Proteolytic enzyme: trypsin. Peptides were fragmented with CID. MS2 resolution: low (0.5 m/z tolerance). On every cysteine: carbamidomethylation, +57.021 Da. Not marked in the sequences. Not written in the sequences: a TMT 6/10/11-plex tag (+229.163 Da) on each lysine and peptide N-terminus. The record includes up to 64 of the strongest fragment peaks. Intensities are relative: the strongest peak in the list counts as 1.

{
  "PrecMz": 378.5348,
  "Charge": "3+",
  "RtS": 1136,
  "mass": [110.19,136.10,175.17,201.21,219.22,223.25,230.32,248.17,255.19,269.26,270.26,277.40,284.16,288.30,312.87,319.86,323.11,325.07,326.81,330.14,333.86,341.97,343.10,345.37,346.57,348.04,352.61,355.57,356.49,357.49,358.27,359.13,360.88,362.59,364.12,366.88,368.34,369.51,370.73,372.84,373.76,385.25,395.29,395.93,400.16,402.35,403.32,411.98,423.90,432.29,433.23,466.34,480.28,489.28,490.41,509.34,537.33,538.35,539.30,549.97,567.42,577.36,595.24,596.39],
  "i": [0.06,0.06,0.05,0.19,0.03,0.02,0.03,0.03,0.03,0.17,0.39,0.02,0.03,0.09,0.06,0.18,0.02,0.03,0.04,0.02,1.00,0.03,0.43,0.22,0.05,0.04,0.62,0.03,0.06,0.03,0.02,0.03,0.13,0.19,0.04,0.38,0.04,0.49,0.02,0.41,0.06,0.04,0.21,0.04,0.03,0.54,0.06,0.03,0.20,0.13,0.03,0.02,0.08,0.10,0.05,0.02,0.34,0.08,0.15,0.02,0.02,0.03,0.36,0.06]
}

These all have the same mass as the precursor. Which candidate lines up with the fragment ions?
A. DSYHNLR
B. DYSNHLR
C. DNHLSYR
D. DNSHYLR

It is A, DSYHNLR. b and y ions with a match: 13 for A, 9 for B, 8 for C and 7 for D.

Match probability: 99%
Assigned peaks: 402.35 -> y3 | 372.84 -> parent-H2O+++ | 270.26 -> y4++ or y2-H2O | 366.88 -> b4++ | 595.24 -> b3 | 345.37 -> b1 | 395.29 -> y6++ | 423.90 -> b5++ | 539.30 -> y4 | 432.29 -> b2 | 288.30 -> y2 | 480.28 -> b6++ | 403.32 -> y3 isotope | 596.39 -> b3 isotope | 136.10 -> immonium Y | 110.19 -> immonium H | 175.17 -> y1 | 433.23 -> b2 isotope